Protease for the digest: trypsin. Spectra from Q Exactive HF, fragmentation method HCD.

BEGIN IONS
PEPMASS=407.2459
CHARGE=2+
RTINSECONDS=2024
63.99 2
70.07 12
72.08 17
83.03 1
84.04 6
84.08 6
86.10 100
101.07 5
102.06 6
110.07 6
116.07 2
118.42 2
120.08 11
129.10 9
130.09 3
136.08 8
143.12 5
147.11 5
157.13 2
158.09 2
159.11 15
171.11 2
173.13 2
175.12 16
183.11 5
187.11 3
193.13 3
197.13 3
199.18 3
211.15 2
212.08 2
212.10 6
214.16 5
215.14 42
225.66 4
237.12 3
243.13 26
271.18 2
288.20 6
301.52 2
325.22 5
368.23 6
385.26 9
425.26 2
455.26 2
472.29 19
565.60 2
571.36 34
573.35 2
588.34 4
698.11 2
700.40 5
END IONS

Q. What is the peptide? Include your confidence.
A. {"LEVSPLR": 0.99}

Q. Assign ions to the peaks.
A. 70.07 is immonium P; 72.08 is immonium V; 84.04 is immonium E-H2O; 86.10 is immonium L/I; 102.06 is immonium E; 158.09 is y1-NH3; 159.11 is internal VS-CO; 175.12 is y1; 187.11 is internal VS; 211.15 is internal PL; 215.14 is a2; 243.13 is b2; 271.18 is y2-NH3; 288.20 is y2; 368.23 is y3-NH3; 385.26 is y3; 455.26 is y4-NH3; 472.29 is y4; 571.36 is y5; 700.40 is y6

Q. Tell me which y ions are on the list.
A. y1, y2, y3, y4, y5 and y6.

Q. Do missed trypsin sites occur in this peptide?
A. It has none.